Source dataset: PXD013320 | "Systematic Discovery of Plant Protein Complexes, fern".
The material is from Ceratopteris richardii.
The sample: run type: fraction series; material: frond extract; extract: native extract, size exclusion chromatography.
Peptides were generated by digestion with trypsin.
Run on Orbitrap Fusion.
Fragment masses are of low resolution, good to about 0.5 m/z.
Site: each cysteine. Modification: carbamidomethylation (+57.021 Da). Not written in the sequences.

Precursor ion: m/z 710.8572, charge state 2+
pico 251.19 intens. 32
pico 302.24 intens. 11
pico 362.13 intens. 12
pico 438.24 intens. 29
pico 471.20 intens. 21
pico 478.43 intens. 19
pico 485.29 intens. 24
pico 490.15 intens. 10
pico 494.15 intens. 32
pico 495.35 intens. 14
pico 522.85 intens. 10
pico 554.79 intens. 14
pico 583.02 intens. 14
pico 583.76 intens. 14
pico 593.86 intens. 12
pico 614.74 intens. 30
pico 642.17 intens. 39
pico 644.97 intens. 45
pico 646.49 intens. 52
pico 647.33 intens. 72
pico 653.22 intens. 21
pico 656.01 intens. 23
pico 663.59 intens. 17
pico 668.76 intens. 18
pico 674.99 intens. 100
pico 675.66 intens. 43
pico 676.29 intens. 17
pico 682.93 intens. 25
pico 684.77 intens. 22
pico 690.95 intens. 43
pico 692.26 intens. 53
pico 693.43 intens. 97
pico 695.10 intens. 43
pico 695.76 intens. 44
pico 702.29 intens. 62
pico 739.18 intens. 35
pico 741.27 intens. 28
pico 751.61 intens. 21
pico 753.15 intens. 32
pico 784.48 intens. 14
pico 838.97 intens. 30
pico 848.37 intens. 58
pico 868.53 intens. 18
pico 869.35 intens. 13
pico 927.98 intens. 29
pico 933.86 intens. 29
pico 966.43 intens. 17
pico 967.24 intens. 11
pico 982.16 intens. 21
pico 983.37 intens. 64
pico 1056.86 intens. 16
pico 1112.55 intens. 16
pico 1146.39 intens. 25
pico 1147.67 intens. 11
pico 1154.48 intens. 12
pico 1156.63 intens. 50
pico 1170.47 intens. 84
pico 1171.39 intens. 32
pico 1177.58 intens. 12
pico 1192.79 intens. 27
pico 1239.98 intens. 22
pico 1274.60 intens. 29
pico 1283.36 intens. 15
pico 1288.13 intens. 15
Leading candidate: HINETSSVDYKK [99%]
Mods: none | Calculated monoisotopic mass: 1419.6994 Da | Cleavages seen: 7 of 11 | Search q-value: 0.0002 | Protein: Lipoxygenase (KP509_07G087700, A0A8T2UK21) | Organism: Ceratopteris richardii | Precursor neutral mass: 1419.700 Da | Stretches of unproven order: N3-E4, T5-S6, S7-D9
Interpreted peaks: y10 at 1170.47, b9 at 983.37, y11++ at 642.17, y6 at 739.18, b2 at 251.19, b4 at 494.15, y10 13C at 1171.39, y3 at 438.24, b11 at 1274.60, a7 at 741.27, b10 at 1146.39, b9-NH3 at 966.43, b9-NH3 13C at 967.24